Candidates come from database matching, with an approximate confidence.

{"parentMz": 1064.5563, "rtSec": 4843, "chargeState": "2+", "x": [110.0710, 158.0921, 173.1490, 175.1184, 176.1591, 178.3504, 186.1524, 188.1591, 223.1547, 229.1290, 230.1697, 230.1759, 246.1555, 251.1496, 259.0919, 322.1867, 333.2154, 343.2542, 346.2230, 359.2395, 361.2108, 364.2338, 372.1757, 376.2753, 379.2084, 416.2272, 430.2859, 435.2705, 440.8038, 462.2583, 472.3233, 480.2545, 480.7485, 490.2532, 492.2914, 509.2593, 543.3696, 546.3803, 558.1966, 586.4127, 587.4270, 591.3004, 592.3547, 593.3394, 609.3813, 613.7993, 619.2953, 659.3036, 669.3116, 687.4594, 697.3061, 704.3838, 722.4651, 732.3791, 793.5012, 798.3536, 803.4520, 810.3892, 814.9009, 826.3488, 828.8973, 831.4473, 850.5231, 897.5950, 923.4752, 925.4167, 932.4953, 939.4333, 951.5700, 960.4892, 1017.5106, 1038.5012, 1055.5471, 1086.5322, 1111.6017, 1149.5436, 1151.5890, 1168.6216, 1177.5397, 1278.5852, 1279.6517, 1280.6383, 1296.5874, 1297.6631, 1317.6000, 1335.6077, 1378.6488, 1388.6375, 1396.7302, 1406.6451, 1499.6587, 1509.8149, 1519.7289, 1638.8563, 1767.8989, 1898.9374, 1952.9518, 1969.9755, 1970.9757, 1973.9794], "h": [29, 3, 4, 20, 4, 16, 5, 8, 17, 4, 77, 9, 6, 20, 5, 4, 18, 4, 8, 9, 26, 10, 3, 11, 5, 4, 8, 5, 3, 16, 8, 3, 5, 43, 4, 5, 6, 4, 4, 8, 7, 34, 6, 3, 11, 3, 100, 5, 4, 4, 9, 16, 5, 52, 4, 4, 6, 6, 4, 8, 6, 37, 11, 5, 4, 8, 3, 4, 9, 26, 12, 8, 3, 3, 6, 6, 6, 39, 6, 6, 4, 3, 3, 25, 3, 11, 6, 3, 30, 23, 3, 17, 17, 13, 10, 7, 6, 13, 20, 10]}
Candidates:
1. (+229.16)-MEEIVEGC(+57.02)TGALHILAR	0.99
Modified residues: a TMT 6/10/11-plex tag on the N-terminus and carbamidomethylation on C8 | Molecular formula: C88[13C]4H155N24[15N]O28S2 | Theoretical neutral mass: 2127.1019 Da | Mass error: -1.8 ppm | Explained intensity: 77% | Cleavages seen: 16 of 16 | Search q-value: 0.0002 | Measured neutral mass: 2127.098 Da | Order not shown by the fragments: none
Assigned peaks: 110.0710 imm. H | 158.0921 y1-NH3 | 175.1184 y1 | 223.1547 internal LH-CO | 229.1290 y2-NH3 | 230.1697 intact tag | 246.1555 y2 | 251.1496 internal LH | 259.0919 internal EE | 322.1867 internal ALH | 333.2154 a1 | 359.2395 y3 | 361.2108 b1 | 364.2338 internal LHI | 372.1757 internal EEI | 379.2084 internal GALH | 435.2705 internal ALHI | 462.2583 a2 | 472.3233 y4 | 490.2532 b2 | 591.3004 a3 | 592.3547 y5-NH3 | 609.3813 y5 | 619.2953 b3 | 704.3838 a4 | 722.4651 y6 | 732.3791 b4 | 793.5012 y7 | 803.4520 a5 | 828.8973 b13²⁺ | 831.4473 b5 | 850.5231 y8 | 932.4953 a6 | 951.5700 y9 | 960.4892 b6 | 1017.5106 b7 | 1055.5471 precursor-H2O²⁺ | 1111.6017 y10 | 1149.5436 a8 | 1151.5890 y11-NH3 | 1168.6216 y11 | 1177.5397 b8 | 1278.5852 b9 | 1279.6517 y12-H2O | 1280.6383 y12-NH3 | 1297.6631 y12 | 1317.6000 b10-H2O | 1335.6077 b10 | 1378.6488 a11 | 1388.6375 b11-H2O | 1396.7302 y13 | 1406.6451 b11 | 1509.8149 y14 | 1519.7289 b12 | 1638.8563 y15 | 1767.8989 y16

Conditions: Species in the dataset: Homo sapiens and Mus musculus. The sample: material: patient-derived xenograft tumor; clinical group: ER-positive breast cancer; fraction: 04. Proteins were cut into peptides with trypsin. Run on LTQ Orbitrap, fragmented with HCD.